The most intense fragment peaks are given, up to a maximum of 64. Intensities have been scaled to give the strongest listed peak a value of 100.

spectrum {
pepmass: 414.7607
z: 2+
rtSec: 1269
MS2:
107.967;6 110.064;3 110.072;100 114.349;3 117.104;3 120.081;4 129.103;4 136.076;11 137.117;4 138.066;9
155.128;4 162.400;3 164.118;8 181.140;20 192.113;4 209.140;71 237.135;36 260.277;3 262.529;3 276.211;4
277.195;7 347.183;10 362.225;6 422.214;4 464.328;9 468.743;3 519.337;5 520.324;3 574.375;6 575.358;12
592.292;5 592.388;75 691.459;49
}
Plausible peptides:
1. HVQGILR[Label:13C(6)] - very high
Modifications: a heavy SILAC label on R7 | Monoisotopic mass: 827.5073 Da | Error: -0.5 ppm | Explained intensity: 80% | Observed mass: 827.507 Da | Stretches of unproven order: none
Peaks accounted for: 181.140 is y1, 464.328 is y4, 592.388 is y5, 691.459 is y6, 237.135 is b2, 422.214 is b4, 276.211 is y2-18, 277.195 is y2-17, 575.358 is y5-17, 347.183 is b3-18, 209.140 is a2, 110.072 is imm H

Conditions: Sample organism: Homo sapiens. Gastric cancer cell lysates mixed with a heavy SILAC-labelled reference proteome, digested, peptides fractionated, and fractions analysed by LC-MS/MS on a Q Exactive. Sample conditions: strain: SNU-1; material: cells; health: stomach cancer; fraction: fraction 7. Cleavage enzyme: trypsin. Instrument used: Q Exactive. Fragmentation used: HCD.